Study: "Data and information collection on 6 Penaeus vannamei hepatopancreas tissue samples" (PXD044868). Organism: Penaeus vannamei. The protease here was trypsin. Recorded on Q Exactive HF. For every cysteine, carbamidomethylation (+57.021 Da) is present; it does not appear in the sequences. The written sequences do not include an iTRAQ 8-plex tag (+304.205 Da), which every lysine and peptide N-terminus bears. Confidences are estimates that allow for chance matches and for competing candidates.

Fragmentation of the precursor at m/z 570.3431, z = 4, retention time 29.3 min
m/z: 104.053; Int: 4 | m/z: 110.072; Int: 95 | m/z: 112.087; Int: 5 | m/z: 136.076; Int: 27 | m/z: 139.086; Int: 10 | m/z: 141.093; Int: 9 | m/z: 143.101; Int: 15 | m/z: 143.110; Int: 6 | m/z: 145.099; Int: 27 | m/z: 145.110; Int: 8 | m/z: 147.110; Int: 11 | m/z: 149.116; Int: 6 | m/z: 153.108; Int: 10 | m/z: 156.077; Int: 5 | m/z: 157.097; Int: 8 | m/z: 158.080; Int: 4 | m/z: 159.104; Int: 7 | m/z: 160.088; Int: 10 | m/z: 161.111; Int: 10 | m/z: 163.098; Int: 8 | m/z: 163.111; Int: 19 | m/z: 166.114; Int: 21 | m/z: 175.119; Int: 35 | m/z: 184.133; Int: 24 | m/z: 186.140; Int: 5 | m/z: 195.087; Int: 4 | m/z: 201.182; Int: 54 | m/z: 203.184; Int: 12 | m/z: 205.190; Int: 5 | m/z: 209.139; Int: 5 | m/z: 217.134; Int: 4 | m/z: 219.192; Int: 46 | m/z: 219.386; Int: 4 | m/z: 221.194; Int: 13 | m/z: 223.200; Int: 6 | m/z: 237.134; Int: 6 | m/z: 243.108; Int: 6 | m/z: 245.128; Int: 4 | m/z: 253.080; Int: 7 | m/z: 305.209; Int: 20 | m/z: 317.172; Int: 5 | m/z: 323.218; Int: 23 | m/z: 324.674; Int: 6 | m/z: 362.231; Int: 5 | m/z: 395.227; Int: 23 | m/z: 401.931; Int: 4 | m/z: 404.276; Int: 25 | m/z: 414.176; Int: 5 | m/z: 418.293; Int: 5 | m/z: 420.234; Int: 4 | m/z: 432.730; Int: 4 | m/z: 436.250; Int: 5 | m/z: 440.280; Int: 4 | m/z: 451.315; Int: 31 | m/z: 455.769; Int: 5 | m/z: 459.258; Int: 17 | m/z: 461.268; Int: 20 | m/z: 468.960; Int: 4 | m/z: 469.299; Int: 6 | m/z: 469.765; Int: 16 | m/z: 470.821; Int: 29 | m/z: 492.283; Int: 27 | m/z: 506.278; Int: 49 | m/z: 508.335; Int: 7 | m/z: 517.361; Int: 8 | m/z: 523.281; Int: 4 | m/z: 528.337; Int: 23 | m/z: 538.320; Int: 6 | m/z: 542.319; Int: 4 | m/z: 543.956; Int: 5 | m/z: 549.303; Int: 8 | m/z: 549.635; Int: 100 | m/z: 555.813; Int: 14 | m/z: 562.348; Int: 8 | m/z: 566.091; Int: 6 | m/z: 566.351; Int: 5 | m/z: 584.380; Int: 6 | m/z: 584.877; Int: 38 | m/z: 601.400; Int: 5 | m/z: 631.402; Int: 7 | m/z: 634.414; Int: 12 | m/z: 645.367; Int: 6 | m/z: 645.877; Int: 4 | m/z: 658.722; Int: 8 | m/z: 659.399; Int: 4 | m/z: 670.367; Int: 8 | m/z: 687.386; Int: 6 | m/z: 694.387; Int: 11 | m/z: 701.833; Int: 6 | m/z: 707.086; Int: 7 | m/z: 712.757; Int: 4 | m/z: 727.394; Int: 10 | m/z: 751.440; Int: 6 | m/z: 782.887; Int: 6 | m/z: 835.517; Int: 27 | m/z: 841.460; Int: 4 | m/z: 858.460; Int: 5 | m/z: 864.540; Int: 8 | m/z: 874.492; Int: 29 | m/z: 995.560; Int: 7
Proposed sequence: VINAGDHVIN(+0.98)GKK
Chance of being right: 98%
PTMs: deamidation on N10; Theoretical neutral mass: 2277.3573 Da; Mass error: -6.1 ppm; Matched intensity: 30%; Cleavages seen: 9 of 12; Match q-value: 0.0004; Protein: RNA recognition motif (RRM) (C7M84_003220, A0A3R7T1U5); Residues: 113-125; Protein's organism: Penaeus vannamei
Matched peaks:
mz,ion
110.072,H immonium
243.108,internal NAG
305.209,tag ion
404.276,b1
451.315,y1
468.960,y7+++
469.299,y7+++ isotope
470.821,y3++
506.278,b7++
517.361,b2
528.337,y4++
555.813,b8++
566.091,precursor-NH3++++
584.877,y5++
631.402,b3
634.414,y6++
751.440,y8-H2O++
874.492,b6